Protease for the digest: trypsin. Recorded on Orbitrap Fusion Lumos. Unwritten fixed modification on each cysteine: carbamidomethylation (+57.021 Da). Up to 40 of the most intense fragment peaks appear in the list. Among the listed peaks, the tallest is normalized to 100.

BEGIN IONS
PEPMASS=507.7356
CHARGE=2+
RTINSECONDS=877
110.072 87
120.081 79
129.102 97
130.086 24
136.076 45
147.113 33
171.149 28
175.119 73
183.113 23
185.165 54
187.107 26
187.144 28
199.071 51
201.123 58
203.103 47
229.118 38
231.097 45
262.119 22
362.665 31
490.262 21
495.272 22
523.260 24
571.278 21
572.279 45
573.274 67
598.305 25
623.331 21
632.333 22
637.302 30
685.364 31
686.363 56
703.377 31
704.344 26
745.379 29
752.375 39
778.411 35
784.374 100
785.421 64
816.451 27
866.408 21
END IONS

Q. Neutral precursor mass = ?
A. 1013.457 Da, from (m/z − 1.00728) × 2.

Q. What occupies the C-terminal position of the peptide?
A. R, arginine.

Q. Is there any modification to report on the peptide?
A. Negative.

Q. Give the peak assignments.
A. [(784.374, "y6"), (120.081, "F immonium"), (175.119, "y1"), (203.103, "a2"), (136.076, "Y immonium"), (231.097, "b2"), (637.302, "y5"), (523.260, "y4")]

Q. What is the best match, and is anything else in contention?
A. TEFNYGQR (high, 99%)